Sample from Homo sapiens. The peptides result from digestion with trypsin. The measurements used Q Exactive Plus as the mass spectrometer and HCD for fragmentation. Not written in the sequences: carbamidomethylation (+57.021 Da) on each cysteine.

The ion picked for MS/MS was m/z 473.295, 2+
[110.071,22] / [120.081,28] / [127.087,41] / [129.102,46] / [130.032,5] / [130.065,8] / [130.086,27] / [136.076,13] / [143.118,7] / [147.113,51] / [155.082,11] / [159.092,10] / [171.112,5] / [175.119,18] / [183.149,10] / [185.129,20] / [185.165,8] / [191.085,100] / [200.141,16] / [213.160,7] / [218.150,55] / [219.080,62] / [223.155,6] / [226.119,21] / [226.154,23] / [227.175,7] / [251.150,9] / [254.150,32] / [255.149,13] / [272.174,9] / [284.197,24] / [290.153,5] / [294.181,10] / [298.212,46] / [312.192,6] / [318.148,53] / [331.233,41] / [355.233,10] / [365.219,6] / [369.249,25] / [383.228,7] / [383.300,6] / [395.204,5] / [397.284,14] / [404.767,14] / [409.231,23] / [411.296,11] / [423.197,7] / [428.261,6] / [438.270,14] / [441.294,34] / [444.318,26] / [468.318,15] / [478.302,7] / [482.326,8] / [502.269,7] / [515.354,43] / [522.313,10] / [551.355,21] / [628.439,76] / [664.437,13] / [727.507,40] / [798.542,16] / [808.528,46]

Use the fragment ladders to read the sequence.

Precursor: m/z 473.295; charge: 2+; neutral mass: 944.575 Da.

Reading the y ions from the C-terminus, with water plus a proton (19.018) as the start:
y1 147.113: +128.095 = K
y2 218.150: +71.037 = A
y3 331.233: +113.083 = L/I
y4 444.318: +113.085 = L/I
y5 515.354: +71.036 = A
y6 628.439: +113.085 = L/I
y7 727.507: +99.068 = V
y8 798.542: +71.035 = A
From the last y ion up to MH+: 147.04 = M(+15.99)

With a proton (1.007) as the starting point, the b ladder from the N-terminus reads:
b2 219.080: +218.073 = a gap, perhaps A + M(+15.99), or M + S
b3 318.148: +99.068 = V
b5 502.269: +184.121 = a gap, perhaps A + L/I

Match: M[+15.9949]AVLALLAK, calculated mass 944.573 Da. Caveat: nothing in these steps tells L from I.

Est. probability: 0.99
Labelled peaks:
129.102 → y1-H2O
130.086 → y1-NH3
143.118 → int(AV-CO)
147.113 → y1
155.082 → b2-CH4SO
171.112 → int(AV)
185.129 → int(LA)
185.165 → int(VL-CO)
191.085 → a2
200.141 → y2-H2O
213.160 → int(VL)
218.150 → y2
219.080 → b2
227.175 → int(LL)
254.150 → b3-CH4SO
284.197 → int(AVL)
290.153 → a3
298.212 → int(LAL)
318.148 → b3
331.233 → y3
355.233 → int(AVLA)
369.249 → int(ALLA)
397.284 → int(VLAL)
411.296 → int(LALL)
438.270 → b5-CH4SO
441.294 → precursor-CH4SO^2
444.318 → y4
502.269 → b5
515.354 → y5
551.355 → b6-CH4SO
628.439 → y6
664.437 → b7-CH4SO
727.507 → y7
798.542 → y8